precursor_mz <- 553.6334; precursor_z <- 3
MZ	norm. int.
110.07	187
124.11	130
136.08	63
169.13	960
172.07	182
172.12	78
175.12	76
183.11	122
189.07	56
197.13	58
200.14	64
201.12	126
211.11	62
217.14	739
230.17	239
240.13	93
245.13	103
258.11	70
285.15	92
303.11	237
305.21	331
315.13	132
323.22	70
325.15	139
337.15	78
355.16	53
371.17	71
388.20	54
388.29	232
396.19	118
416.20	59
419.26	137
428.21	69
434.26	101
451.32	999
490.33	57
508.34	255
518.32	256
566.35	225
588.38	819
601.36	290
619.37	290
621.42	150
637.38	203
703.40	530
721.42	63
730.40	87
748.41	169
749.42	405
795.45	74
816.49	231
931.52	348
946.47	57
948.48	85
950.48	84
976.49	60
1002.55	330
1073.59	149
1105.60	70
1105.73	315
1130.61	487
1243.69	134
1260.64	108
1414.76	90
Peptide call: IMGNLGAADIDHK(tmtpro)
Probability: 0.99
Chemical formula: C65[13C]7H120N18[15N]2O22S; Calculated monoisotopic mass: 1657.8782 Da; Share of listed intensity explained: 50%; Bond coverage: 10 of 12; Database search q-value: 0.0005; Source protein: Splicing factor 3B subunit 1 (Sf3b1, Q99NB9); Taxon: Mus musculus; Observed mass: 1657.878 Da; Residues the ladder does not order: I1-M2, G3-N4
Labelled peaks: imm(H) at 110.07, int. GN at 172.07, int. MG at 189.07, a2 at 217.14, b2 at 245.13, int. AAD at 258.11, int. GNL at 285.15, int. MGN at 303.11, whole tag at 305.21, int. GAAD at 315.13, a4 at 388.20, b4 at 416.20, y1 at 451.32, y2 at 588.38, y3 at 703.40, y4 at 816.49, y5 at 931.52, y6 at 1002.55, y7 at 1073.59, y8 at 1130.61, y9 at 1243.69, y11 at 1414.76

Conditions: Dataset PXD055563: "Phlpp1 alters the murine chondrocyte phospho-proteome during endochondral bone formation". Species: Mus musculus. Sample conditions: material: chondrocytes; extract: total protein (unenriched); fraction: 11. Enzyme: trypsin. Tandem mass spectra were obtained on Orbitrap Fusion Lumos.